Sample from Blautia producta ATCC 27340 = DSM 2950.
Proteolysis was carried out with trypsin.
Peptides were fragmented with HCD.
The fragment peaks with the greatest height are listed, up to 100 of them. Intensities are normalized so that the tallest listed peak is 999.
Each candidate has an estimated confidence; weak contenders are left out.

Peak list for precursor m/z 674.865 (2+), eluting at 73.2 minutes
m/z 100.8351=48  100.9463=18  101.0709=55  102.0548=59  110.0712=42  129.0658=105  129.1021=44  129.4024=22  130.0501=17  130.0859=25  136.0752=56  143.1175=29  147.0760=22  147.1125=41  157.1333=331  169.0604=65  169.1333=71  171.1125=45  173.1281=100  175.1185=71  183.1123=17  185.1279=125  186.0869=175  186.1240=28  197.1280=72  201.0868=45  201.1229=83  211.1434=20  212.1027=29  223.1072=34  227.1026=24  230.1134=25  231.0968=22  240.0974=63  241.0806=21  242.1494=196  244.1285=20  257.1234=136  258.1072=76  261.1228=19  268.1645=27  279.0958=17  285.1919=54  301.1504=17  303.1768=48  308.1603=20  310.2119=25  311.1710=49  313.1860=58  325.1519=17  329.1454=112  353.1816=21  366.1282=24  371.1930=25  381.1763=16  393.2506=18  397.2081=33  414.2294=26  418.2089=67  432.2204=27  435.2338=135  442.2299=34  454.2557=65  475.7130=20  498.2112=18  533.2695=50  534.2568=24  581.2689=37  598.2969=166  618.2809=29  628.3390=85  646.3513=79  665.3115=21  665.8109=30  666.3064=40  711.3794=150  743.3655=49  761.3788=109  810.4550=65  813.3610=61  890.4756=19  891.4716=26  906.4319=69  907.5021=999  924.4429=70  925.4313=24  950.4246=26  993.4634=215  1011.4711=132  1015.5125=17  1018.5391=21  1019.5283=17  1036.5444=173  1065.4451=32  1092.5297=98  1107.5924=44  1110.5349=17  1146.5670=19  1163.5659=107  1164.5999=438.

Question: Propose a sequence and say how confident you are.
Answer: AIGAEPVIYPYR 99%

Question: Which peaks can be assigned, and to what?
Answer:
101.0709  int GA-CO
102.0548  immonium E
129.0658  int GA
136.0752  immonium Y
143.1175  int IG-CO
157.1333  a2
169.1333  int PV-CO
171.1125  int IG
175.1185  y1
185.1279  b2
197.1280  int PV
201.0868  int AE
227.1026  int EP
240.0974  int GAE-H2O
242.1494  b3
258.1072  int GAE
261.1228  int YP
285.1919  a4
310.2119  int PVI
313.1860  b4
371.1930  int IGAE
397.2081  int AEPV
418.2089  y3-NH3
435.2338  y3
442.2299  b5
454.2557  y7++
581.2689  y4-NH3
598.2969  y4
711.3794  y5
810.4550  y6
890.4756  y7-NH3
907.5021  y7
1018.5391  y8-H2O
1036.5444  y8
1164.5999  y10

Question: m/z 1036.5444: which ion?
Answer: The signal at m/z 1036.5444 corresponds to y8, namely the last 8 residues (EPVIYPYR), charge 1+.

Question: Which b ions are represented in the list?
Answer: b2, b3, b4 and b5.

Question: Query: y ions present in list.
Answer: y1, y3, y4, y5, y6, y7, y8 and y10.